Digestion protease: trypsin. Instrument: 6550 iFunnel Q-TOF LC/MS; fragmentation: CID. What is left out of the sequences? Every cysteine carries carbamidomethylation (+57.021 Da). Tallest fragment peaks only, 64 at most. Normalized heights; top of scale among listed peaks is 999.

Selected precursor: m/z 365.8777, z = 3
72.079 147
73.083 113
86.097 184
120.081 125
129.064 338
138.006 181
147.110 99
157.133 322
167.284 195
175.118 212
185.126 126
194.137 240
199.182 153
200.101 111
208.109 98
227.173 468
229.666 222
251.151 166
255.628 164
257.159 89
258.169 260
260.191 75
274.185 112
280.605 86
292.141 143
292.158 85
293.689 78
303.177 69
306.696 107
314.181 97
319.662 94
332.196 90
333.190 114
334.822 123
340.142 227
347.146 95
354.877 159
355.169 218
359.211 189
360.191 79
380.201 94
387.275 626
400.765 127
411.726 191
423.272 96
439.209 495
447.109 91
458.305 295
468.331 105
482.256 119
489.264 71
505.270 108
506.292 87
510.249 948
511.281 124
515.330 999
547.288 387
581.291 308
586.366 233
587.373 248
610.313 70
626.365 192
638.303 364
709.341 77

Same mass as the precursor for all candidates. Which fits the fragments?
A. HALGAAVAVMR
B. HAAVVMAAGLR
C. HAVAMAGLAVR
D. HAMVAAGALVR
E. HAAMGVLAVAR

Best fit: D

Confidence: 99%
Interpreted peaks: 72.079 [Imm-V] | 86.097 [Imm-L/I] | 129.064 [internal-AG] | 157.133 [internal-AL-CO] | 175.118 [y1] | 185.126 [internal-AL] | 194.137 [y3(2+)] | 200.101 [internal-AAG] | 255.628 [b5(2+)] | 257.159 [y2-NH3] | 258.169 [y5(2+)] | 274.185 [y2] | 293.689 [y6(2+)] | 319.662 [b7(2+)] | 340.142 [b3] | 387.275 [y3] | 411.726 [b9(2+)] | 439.209 [b4] | 458.305 [y4] | 482.256 [a5] | 510.249 [b5] | 515.330 [y5] | 581.291 [b6] | 586.366 [y6] | 610.313 [a7] | 638.303 [b7] | 709.341 [b8]